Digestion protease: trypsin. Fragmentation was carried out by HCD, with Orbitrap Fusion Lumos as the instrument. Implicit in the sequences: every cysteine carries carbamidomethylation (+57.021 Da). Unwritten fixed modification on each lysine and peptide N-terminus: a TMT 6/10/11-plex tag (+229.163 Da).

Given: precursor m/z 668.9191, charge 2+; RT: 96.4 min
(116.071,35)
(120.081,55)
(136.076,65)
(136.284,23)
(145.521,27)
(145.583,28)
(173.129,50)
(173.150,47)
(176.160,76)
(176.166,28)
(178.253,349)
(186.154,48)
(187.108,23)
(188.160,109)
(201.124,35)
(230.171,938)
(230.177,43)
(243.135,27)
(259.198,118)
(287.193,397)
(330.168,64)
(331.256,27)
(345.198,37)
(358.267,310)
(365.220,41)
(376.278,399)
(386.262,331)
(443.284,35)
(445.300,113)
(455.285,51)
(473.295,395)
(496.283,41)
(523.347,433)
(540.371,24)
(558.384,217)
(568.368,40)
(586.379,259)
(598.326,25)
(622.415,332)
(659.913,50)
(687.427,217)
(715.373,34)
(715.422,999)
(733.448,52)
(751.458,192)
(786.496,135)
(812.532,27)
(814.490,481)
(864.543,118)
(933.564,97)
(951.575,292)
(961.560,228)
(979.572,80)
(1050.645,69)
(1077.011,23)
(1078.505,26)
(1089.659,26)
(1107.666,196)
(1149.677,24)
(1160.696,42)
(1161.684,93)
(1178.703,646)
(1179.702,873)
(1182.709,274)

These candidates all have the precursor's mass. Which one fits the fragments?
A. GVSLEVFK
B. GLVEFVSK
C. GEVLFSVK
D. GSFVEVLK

A fits best. Matched b and y ions: 14 for A, 4 for B, 4 for C and 4 for D.

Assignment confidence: 99%
Ion assignments: imm F at 120.081; int. SL-CO at 173.129; int. VS at 187.108; int. SL at 201.124; intact tag at 230.171; int. LE at 243.135; a1 at 259.198; b1 at 287.193; int. SLE at 330.168; a2 at 358.267; y1 at 376.278; b2 at 386.262; a3 at 445.300; b3-H2O at 455.285; b3 at 473.295; y2 at 523.347; a4 at 558.384; b4-H2O at 568.368; b4 at 586.379; y3 at 622.415; prec-H2O++ at 659.913; a5 at 687.427; b5 at 715.422; y4-H2O at 733.448; y4 at 751.458; a6 at 786.496; b6 at 814.490; y5 at 864.543; y6-H2O at 933.564; y6 at 951.575; b7 at 961.560; y7 at 1050.645